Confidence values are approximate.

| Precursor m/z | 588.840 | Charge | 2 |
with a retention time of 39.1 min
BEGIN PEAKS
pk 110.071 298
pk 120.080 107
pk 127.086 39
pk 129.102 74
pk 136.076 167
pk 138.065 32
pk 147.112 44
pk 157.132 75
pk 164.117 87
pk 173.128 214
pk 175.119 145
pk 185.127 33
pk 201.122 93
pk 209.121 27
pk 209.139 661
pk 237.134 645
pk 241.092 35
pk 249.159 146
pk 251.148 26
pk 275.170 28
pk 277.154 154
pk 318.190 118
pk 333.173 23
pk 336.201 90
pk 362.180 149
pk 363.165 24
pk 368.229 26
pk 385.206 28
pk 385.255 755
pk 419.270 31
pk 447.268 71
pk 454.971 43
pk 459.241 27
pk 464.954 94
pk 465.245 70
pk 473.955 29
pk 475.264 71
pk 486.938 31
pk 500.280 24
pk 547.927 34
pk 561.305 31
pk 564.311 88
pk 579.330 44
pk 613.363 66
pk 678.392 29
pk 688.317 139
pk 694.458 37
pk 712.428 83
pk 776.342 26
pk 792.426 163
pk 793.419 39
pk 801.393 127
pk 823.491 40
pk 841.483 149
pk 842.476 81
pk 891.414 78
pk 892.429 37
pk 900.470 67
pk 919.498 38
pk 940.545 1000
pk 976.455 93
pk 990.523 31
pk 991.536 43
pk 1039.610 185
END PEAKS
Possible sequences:
1. HVVEVLDPIR 99%
Matched intensity: 60%; Bonds covered: 8 of 9; Source protein: Actin-binding protein IPP (IPP, Q9Y573); Organism: Homo sapiens; Neutral mass: 1175.665 Da; Order taken from the database: P8-I9
What each peak is: 110.071 = imm. H; 175.119 = y1; 209.139 = a2; 237.134 = b2; 318.190 = b3-H2O; 336.201 = b3; 368.229 = y3-NH3; 385.255 = y3; 465.245 = b4; 500.280 = y4; 564.311 = b5; 613.363 = y5; 712.428 = y6; 792.426 = b7; 841.483 = y7; 940.545 = y8; 1039.610 = y9

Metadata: Source organism: Homo sapiens. Protein digestion was performed with trypsin. The spectra were recorded with HCD fragmentation.